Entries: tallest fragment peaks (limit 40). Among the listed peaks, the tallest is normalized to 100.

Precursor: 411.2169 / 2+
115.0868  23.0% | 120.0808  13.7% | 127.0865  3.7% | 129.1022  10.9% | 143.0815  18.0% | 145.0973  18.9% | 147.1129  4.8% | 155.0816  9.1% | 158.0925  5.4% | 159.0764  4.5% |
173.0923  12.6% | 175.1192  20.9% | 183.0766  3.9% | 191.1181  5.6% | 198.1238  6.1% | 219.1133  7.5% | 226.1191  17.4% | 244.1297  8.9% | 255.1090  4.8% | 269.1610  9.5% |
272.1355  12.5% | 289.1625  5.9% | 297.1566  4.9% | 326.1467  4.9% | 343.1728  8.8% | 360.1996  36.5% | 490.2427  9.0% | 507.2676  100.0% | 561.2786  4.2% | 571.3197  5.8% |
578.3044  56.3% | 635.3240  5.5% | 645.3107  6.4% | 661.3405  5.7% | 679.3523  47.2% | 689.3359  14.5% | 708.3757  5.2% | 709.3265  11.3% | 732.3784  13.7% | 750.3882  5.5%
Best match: AATAFANR (prob. 0.99)
Mods: none; Precursor mass error: +0.1 ppm; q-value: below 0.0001; Neutral mass: 820.419 Da; Residues the ladder does not order: none
Assignments: 115.0868 -> a2; 120.0808 -> imm F; 143.0815 -> b2; 145.0973 -> internal-AT-28; 155.0816 -> internal-AT-18; 158.0925 -> y1-17; 173.0923 -> internal-AT; 175.1192 -> y1; 191.1181 -> internal-AF-28; 219.1133 -> internal-AF; 226.1191 -> b3-18; 244.1297 -> b3; 272.1355 -> y2-17; 289.1625 -> y2; 297.1566 -> b4-18; 343.1728 -> y3-17; 360.1996 -> y3; 490.2427 -> y4-17; 507.2676 -> y4; 561.2786 -> y5-17; 578.3044 -> y5; 661.3405 -> y6-18; 679.3523 -> y6; 732.3784 -> y7-18; 750.3882 -> y7

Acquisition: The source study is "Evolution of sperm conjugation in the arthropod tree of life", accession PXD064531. Conditions of this sample: organism: Cuerna striata; material: spermatostyles (pooled from several males); extract: SDS-PAGE gel slice, in-gel tryptic digest; fraction: gel slice 2. The proteins had been digested by trypsin. Tandem mass spectra were obtained on Orbitrap Fusion Lumos.